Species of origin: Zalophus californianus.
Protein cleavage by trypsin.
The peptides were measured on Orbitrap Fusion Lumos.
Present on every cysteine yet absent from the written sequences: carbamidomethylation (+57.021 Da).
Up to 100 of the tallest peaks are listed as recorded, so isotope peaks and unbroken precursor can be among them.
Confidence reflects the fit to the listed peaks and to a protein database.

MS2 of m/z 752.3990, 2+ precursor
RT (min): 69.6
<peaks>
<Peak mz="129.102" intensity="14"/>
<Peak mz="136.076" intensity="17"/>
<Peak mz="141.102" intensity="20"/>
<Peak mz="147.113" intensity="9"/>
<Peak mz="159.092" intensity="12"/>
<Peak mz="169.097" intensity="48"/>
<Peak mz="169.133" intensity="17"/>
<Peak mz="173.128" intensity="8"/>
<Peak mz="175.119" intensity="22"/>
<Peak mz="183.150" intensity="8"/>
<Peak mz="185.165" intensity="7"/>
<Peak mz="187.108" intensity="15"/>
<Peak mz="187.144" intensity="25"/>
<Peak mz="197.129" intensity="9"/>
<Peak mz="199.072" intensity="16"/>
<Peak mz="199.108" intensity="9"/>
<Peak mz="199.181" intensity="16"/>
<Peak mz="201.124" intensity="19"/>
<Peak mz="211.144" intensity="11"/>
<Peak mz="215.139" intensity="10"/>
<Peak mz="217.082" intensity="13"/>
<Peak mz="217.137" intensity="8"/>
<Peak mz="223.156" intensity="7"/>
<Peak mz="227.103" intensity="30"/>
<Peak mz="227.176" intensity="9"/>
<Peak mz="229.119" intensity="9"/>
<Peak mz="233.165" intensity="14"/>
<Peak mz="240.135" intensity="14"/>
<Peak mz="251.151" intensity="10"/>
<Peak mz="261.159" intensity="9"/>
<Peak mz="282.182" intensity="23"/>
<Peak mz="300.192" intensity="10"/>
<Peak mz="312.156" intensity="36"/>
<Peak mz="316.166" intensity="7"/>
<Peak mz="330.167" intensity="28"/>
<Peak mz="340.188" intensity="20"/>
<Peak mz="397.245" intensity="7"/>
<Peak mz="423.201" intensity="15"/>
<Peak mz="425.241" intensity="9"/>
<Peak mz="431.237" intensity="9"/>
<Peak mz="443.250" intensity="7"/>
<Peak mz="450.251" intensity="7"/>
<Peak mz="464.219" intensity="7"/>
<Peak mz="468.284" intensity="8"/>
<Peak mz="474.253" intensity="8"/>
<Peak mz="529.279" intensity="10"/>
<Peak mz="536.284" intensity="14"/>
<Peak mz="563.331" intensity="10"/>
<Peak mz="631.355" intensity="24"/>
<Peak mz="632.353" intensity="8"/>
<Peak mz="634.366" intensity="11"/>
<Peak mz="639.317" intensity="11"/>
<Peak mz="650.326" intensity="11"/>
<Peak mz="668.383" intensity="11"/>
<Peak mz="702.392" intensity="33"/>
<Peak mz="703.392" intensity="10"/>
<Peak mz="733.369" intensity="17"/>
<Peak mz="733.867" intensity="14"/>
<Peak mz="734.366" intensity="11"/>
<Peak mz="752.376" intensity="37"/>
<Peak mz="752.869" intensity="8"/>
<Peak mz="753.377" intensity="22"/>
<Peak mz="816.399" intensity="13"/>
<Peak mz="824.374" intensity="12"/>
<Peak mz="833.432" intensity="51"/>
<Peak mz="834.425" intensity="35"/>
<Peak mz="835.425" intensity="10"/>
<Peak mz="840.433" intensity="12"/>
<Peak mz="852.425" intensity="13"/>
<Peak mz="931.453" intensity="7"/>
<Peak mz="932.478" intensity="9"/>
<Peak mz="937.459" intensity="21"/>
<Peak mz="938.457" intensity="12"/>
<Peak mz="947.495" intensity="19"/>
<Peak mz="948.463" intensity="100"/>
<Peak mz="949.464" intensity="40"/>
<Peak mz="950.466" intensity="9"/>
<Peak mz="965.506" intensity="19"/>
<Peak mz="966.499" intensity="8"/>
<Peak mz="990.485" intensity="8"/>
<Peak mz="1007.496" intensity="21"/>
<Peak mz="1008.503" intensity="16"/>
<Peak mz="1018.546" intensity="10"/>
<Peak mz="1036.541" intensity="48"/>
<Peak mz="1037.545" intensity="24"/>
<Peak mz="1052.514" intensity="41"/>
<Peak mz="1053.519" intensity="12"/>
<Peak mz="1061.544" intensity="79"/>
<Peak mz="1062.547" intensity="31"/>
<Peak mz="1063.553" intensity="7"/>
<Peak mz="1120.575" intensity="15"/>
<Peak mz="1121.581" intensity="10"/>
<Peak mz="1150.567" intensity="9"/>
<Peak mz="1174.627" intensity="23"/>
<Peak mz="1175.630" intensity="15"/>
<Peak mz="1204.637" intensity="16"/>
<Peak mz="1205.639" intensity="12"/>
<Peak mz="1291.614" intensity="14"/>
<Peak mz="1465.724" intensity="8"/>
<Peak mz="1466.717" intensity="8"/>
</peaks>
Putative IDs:
#1 ESLLLDMASLQQR | very high
Formula: C63H110N18O22S | Calculated mass: 1502.7763 Da | Error: +4.8 ppm | Matched intensity: 34% | Cleavages seen: 9 of 12 | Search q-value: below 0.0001 | Source protein: Calsyntenin-3 (CLSTN3, A0A6J2D5D2) | Location: 783-795
Peak labels:
  175.119 y1
  431.237 y3
  631.355 y5
  702.392 y6
  833.432 y7
  948.463 y8
  1061.544 y9
  1174.627 y10
  217.082 b2
  330.167 b3
  443.250 b4
  816.399 y7-NH3
  199.072 b2-H2O
  312.156 b3-H2O
  425.241 b4-H2O
  632.353 y5 isotope
  703.392 y6 isotope
  949.464 y8 isotope
  950.466 y8 2nd isotope
  1062.547 y9 isotope
  1063.553 y9 2nd isotope
  1175.630 y10 isotope